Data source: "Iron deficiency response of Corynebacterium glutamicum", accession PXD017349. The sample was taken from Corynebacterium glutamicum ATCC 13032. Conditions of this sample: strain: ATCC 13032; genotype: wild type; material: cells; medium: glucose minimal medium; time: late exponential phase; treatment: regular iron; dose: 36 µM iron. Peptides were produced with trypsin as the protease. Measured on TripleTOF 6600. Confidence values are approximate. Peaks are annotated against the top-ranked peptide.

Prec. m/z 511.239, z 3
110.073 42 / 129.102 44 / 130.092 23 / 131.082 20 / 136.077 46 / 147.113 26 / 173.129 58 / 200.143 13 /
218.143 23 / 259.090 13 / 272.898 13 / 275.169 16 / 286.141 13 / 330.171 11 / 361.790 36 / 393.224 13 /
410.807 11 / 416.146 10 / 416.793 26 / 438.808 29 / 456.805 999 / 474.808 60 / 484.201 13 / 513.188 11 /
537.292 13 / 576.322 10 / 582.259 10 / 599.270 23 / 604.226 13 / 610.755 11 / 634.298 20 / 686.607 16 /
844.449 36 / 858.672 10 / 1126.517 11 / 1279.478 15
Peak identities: 147.113 y1, 275.169 y2, 634.298 y5, 136.077 b2^2, 129.102 y1-H2O
Likeliest peptide: NRTDYFTTEEQK
Match confidence: strong, 90%
Elemental formula: C65H98N18O25; Calculated mass: 1530.6951 Da; Explained intensity: 9%; Cleavages seen: 4 of 11; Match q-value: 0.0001; Protein's organism: Corynebacterium glutamicum; Observed mass: 1530.695 Da